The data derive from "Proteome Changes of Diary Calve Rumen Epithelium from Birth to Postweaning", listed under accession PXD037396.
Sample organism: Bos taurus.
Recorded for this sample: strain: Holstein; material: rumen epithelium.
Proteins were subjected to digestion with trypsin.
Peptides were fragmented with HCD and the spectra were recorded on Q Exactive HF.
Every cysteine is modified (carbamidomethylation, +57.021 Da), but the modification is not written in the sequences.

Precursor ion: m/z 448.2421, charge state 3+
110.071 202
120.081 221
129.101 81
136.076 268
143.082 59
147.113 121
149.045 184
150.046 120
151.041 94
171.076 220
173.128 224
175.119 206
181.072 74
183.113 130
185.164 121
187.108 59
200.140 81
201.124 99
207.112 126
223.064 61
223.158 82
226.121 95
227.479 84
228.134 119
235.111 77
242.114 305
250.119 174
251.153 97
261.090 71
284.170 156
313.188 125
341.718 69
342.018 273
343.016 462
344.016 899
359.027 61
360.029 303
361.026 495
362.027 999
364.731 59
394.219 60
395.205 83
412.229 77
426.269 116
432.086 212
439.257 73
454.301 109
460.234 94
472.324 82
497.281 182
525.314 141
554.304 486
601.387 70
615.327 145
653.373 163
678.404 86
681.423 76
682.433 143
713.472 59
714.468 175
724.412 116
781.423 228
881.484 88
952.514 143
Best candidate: LNYAENLLQHK [good]
Mods: none | Calculated mass: 1341.7041 Da | Precursor mass error: +0.3 ppm | Backbone bonds with an ion: 8 of 10 | From protein: Acetoacetyl-CoA synthetase (AACS, A0A3Q1MCE5) | Position in protein: 99-109 | Protein's organism: Bos taurus | Neutral mass: 1341.704 Da
Peak labels: 136.076 imm Y, 110.071 imm H, 284.170 y2, 615.327 y10²⁺, 952.514 y8, 525.314 y4, 147.113 y1, 228.134 b2, 881.484 y7, 395.205 y3-NH3, 129.101 y1-H2O, 200.140 a2, 412.229 y3, 394.219 y3-H2O